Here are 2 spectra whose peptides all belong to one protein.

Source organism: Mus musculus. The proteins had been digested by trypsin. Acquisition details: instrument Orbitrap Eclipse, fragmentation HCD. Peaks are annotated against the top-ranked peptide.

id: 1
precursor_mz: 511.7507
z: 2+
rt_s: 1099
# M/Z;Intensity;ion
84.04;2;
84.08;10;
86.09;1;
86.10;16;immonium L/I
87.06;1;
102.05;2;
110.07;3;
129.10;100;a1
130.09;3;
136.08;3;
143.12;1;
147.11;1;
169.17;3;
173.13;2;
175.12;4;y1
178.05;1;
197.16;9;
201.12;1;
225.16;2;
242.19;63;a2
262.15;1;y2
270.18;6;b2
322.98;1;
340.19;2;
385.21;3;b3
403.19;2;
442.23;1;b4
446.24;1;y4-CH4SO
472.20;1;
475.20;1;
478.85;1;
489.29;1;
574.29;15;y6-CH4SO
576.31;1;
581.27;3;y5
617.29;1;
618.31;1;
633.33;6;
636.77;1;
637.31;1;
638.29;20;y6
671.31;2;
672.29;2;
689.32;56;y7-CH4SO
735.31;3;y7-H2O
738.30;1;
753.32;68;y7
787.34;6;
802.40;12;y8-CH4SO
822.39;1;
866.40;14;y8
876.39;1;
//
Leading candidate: (+57.02)-VIDGATM(+15.99)SR (0.85)

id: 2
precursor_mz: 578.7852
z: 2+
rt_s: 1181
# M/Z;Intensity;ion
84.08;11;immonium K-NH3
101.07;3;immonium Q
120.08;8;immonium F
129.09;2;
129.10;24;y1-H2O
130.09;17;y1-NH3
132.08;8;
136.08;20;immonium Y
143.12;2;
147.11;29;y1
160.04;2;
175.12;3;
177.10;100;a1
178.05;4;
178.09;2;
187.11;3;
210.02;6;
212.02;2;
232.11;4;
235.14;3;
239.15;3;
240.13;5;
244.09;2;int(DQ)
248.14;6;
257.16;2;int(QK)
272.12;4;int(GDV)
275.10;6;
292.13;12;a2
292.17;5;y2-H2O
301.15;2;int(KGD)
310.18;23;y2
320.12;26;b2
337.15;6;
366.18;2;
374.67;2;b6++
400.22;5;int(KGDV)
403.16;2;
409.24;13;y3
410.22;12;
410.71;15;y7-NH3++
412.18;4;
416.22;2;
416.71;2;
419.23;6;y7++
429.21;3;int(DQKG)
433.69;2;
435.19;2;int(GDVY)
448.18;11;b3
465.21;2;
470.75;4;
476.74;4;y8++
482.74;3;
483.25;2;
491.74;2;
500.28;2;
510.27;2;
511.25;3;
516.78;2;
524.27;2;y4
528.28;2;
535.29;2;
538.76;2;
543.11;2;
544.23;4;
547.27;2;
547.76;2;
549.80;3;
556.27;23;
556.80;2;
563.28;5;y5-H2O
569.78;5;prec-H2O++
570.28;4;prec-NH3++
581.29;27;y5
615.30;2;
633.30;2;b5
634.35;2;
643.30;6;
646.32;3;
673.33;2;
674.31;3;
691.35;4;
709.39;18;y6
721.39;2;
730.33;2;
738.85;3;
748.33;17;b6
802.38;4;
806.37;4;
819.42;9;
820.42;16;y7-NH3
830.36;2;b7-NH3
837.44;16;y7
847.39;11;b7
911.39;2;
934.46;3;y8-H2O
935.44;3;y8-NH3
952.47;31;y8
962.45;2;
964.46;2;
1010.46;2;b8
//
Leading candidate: (+57.02)-FDQKGDVYK (0.90)

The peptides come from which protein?
Lipoamide acyltransferase component of branched-chain alpha-keto acid dehydrogenase complex, mitochondrial (Dbt, P53395).

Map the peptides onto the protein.
FDQKGDVYK (432-440), VIDGATMSR (454-462).

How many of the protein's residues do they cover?
4% of the protein: 18 of 482 residues.